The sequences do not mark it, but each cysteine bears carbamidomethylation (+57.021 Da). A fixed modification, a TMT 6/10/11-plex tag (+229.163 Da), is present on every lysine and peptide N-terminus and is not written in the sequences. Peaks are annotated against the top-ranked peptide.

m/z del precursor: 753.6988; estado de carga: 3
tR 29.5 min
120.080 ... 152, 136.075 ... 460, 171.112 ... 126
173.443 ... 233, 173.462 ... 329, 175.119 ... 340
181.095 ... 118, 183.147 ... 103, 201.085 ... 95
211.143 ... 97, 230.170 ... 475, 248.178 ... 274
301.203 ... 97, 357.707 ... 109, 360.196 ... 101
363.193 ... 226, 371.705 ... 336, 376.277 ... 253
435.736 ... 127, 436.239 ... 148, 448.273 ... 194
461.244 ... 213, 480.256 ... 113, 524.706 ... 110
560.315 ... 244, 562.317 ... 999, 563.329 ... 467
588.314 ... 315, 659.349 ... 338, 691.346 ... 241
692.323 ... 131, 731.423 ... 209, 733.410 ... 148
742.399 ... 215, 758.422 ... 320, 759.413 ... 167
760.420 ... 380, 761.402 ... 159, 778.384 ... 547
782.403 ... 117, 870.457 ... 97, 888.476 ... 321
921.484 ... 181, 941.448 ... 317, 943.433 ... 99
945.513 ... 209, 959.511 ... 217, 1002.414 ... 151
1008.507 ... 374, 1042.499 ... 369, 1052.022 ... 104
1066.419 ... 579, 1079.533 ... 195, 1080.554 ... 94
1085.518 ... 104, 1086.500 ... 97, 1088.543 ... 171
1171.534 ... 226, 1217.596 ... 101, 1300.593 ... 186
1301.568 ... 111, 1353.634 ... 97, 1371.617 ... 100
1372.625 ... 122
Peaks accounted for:
y1 +R 175.12
y3 +AN 360.20
y4 +T 461.24
y5 +V 560.32
y6 +M 691.35
y7 +S 778.38
y8 +Y 941.45
y9 +T 1042.50
y10 +E 1171.53
y11 +E 1300.59
y12 +A 1371.62
b1 +A 301.20
b2 +F 448.27
b3 +N 562.32
b5 +PT 760.42
b6 +Q 888.48
b7 +A 959.51
b8 +E 1088.54
b9 +E 1217.60
b5-H2O 742.40
b6-H2O 870.46
int. AE 201.09
Imm-F 120.08
Imm-Y 136.08
cleaved tag 230.17
y12 M+1 1372.63
Best match: AFNPTQAEETYSMVTANR (prob. 0.99)
Calculated monoisotopic mass: 2258.0840 Da
Precursor mass error: -4.2 ppm
Matched intensity: 48%
Backbone bonds with an ion: 15 of 17
Protein: Photosystem II D2 protein (psbD, P56761)
Position in protein: 235-252
Neutral mass: 2258.075 Da

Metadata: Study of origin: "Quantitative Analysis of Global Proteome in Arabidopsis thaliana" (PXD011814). Sample origin: Arabidopsis thaliana. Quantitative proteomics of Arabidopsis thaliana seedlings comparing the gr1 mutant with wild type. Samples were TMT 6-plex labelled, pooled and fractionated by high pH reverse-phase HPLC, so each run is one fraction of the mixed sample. Conditions of this sample: material: seedling. Digestion was done with trypsin. Setup: Q Exactive, HCD.